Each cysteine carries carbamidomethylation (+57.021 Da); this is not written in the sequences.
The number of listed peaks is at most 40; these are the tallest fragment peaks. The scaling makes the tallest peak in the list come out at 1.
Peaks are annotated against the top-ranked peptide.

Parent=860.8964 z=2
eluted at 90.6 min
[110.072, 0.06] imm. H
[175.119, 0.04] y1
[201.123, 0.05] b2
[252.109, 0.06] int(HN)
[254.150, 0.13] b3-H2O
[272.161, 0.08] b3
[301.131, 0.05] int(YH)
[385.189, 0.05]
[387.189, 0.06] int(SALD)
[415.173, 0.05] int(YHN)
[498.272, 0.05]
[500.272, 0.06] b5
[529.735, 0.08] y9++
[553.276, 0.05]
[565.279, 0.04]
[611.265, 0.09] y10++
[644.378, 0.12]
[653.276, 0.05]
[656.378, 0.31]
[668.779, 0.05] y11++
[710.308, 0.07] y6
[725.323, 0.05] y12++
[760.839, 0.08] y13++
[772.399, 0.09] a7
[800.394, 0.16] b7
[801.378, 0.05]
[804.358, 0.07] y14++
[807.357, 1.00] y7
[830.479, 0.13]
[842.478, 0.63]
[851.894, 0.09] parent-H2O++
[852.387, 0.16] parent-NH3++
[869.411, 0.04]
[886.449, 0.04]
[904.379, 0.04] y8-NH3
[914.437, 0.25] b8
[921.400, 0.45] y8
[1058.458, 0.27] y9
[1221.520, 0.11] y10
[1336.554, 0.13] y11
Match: LSALDYHNPGGFNCR [99%]
Molecular formula: C74H109N23O23S | Monoisotopic mass: 1719.7787 Da | Mass error: -0.3 ppm | Bonds covered: 10 of 14 | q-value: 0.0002

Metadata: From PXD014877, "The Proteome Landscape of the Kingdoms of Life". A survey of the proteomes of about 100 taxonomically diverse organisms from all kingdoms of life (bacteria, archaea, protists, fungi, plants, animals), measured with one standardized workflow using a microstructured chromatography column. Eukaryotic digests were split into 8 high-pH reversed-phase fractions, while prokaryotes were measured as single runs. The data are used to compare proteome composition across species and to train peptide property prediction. Experimental condition: organism: Gallus gallus; fraction: high-pH fraction 7. Digestion protease: trypsin. These are HCD spectra acquired on Q Exactive.